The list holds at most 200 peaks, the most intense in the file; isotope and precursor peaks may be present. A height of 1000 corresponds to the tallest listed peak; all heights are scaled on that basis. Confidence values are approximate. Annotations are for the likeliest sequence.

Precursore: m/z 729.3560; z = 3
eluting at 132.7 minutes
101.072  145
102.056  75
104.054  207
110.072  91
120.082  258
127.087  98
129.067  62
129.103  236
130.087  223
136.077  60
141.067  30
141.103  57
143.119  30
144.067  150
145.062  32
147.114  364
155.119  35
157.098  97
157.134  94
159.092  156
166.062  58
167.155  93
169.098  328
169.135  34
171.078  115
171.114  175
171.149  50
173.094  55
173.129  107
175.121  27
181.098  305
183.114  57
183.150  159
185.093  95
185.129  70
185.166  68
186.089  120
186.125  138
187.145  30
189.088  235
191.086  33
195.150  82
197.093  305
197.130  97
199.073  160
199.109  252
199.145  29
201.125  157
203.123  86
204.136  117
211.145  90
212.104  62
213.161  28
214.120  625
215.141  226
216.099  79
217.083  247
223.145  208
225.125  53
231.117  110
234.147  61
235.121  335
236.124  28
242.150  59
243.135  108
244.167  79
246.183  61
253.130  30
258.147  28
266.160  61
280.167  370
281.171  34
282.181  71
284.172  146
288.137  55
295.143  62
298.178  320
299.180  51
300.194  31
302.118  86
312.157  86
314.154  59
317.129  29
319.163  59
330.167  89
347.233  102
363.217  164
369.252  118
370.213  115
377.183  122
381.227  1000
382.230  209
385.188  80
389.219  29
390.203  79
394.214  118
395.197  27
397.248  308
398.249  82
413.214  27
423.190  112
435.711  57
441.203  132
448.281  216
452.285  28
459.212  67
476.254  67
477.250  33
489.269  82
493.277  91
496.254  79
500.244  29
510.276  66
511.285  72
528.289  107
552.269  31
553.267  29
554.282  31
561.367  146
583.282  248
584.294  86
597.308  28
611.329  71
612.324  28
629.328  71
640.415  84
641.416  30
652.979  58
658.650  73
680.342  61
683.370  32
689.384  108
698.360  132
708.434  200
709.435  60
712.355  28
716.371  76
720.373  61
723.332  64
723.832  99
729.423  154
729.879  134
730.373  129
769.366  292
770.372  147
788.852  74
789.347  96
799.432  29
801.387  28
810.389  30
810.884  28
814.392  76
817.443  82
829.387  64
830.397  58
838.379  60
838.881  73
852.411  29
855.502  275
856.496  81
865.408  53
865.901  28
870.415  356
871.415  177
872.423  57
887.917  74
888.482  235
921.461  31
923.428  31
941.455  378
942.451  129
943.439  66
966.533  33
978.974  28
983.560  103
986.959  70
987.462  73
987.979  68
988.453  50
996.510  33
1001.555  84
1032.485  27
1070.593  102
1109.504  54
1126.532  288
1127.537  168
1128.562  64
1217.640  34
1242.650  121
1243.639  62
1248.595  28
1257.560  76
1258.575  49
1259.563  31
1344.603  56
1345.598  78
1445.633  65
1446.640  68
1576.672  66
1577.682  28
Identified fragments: imm. Q = 101.072; imm. M = 104.054; imm. H = 110.072; y1-H2O = 129.103; y1-NH3 = 130.087; y1 = 147.114; imm. W = 159.092; a2 = 186.125; b2-NH3 = 197.093; b2 = 214.120; internal PTV-H2O = 280.167; internal PTV-H2O isotope = 281.171; internal TVV-H2O = 282.181; y2 = 284.172; internal PTV = 298.178; internal PTV isotope = 299.180; internal TVV = 300.194; internal MGQ = 317.129; y3-H2O = 363.217; y3 = 381.227; y3 isotope = 382.230; y6 2+ = 385.188; b4-H2O = 394.214; b4-NH3 = 395.197; internal PTVV = 397.248; internal PTVV isotope = 398.249; y7 2+ = 435.711; b5-H2O = 493.277; y4 = 496.254; b5 = 511.285; internal PTVVM = 528.289; y5 = 583.282; y13 2+ = 723.332; y13 2+ isotope = 723.832; y6 = 769.366; y6 isotope = 770.372; y14 2+ = 788.852; y14 2+ isotope = 789.347; y15-H2O 2+ = 829.387; y15 2+ = 838.379; y15 2+ isotope = 838.881; y7-H2O = 852.411; y7 = 870.415; y7 isotope = 871.415; y7 2nd isotope = 872.423; y16 2+ = 887.917; y8 = 941.455; y8 isotope = 942.451; y18 2+ = 986.959; y18 2+ isotope = 987.462; y10-NH3 = 1109.504; y10 = 1126.532; y10 isotope = 1127.537; y11 = 1257.560; y12 = 1344.603; y12 isotope = 1345.598
Top candidate: VNPTVVMTSMGQATWSDPHK (prob. 99%)
Modifications: none
Theoretical neutral mass: 2185.0296 Da
Share of listed intensity explained: 43%
Cleavages seen: 16 of 19
From protein: L-xylulose reductase (DCXR, Q7Z4W1)
Protein positions: 177-196
Residues whose order the peaks leave open: V1-N2, P3-T4, G11-Q12

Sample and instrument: The sample was prepared from Homo sapiens. Experimental condition: method: Q Exactive, LC-MS/MS. Fragmentation | HCD.